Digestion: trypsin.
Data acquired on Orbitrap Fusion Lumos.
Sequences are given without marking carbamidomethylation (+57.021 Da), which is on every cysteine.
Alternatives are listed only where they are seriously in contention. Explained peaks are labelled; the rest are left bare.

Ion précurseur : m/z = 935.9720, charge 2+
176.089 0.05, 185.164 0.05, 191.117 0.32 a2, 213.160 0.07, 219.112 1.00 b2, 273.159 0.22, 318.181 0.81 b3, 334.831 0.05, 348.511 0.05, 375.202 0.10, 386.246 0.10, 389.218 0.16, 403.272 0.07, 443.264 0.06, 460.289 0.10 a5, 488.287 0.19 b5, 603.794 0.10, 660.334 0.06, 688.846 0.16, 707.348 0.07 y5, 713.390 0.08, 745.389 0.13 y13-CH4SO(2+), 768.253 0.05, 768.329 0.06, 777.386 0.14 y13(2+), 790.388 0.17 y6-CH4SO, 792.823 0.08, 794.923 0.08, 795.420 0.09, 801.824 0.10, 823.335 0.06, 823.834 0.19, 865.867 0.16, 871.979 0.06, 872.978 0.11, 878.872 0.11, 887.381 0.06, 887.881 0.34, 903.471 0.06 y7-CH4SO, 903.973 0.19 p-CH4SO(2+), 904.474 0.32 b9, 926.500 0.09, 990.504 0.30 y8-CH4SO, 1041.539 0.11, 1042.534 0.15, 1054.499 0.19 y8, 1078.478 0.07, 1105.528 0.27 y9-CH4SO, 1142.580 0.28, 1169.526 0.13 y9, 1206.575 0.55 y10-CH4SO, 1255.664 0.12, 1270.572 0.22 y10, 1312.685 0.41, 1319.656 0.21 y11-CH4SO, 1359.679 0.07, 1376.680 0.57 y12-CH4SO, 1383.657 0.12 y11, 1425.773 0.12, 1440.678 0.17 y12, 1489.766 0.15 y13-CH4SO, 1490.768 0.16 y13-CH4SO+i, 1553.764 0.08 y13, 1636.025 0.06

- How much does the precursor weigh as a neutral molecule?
  That works out to 1869.929 Da: (m/z − 1.00728) × 2.

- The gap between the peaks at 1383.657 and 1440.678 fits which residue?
  Observed difference: 57.021. Matching residue: glycine (G). Residue mass: 57.021.

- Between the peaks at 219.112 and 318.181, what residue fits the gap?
  With a residue mass of 99.068, valine (V) matches the gap of 99.069.

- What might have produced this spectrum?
  FAVLGLTDSLM(ox)QEM(ox)RK
Confidence: 99%
Lower-ranked matches: none